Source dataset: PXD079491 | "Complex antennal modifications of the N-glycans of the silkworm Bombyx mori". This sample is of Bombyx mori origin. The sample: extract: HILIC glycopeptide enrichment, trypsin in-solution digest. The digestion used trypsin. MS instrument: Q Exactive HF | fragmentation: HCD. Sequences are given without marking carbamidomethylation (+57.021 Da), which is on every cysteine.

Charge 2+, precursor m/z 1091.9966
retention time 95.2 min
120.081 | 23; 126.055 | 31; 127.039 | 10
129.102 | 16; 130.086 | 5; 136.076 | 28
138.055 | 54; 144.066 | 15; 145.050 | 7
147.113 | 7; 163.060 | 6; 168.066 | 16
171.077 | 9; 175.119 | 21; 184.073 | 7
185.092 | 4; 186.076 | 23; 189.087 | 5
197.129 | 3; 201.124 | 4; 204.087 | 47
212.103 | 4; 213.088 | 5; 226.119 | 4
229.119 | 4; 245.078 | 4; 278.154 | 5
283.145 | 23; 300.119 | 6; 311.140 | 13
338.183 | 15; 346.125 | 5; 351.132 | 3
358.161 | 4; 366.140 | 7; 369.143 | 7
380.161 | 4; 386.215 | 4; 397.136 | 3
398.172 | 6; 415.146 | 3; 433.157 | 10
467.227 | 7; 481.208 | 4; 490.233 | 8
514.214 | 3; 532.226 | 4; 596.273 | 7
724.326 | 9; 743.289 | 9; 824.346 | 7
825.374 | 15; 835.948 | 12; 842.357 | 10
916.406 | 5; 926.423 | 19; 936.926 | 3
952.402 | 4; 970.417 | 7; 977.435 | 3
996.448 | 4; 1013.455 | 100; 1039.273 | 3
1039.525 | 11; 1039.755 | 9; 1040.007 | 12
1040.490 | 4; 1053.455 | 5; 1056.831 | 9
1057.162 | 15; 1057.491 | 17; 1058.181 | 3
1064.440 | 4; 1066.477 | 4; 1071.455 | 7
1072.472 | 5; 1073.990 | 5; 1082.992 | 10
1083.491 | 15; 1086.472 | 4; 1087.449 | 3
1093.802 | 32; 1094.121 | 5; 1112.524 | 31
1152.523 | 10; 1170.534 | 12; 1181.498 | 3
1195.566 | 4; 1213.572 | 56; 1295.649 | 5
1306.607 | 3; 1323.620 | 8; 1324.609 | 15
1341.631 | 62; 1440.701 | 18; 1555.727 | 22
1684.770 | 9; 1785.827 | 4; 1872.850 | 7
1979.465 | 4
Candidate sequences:
1. FYSTEDVQTVSTTQEEYR (99%)
Modified residues: none; Intensity explained: 56%; Cleavages seen: 16 of 17; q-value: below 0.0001; Measured neutral mass: 2181.979 Da; Order not fixed by the main ion series: F1-Y2
Matched peaks: 120.081 is imm F | 136.076 is imm Y | 171.077 is internal ST-H2O | 175.119 is y1 | 189.087 is internal ST | 201.124 is internal TV | 245.078 is internal ED | 283.145 is a2 | 311.140 is b2 | 338.183 is y2 | 346.125 is internal TED | 380.161 is b3-H2O | 398.172 is b3 | 433.157 is internal STED | 467.227 is y3 | 481.208 is b4-H2O | 596.273 is y4 | 724.326 is y5 | 743.289 is b6 | 824.346 is b7-H2O | 825.374 is y6 | 842.357 is b7 | 926.423 is y7 | 936.926 is y16²⁺ | 952.402 is b8-H2O | 970.417 is b8 | 1013.455 is y8 | 1053.455 is b9-H2O | 1071.455 is b9 | 1082.992 is precursor-H2O²⁺ | 1083.491 is precursor-NH3²⁺ | 1112.524 is y9 | 1152.523 is b10-H2O | 1170.534 is b10 | 1195.566 is y10-H2O | 1213.572 is y10 | 1323.620 is y11-H2O | 1324.609 is y11-NH3 | 1341.631 is y11 | 1440.701 is y12 | 1555.727 is y13 | 1684.770 is y14 | 1785.827 is y15 | 1872.850 is y16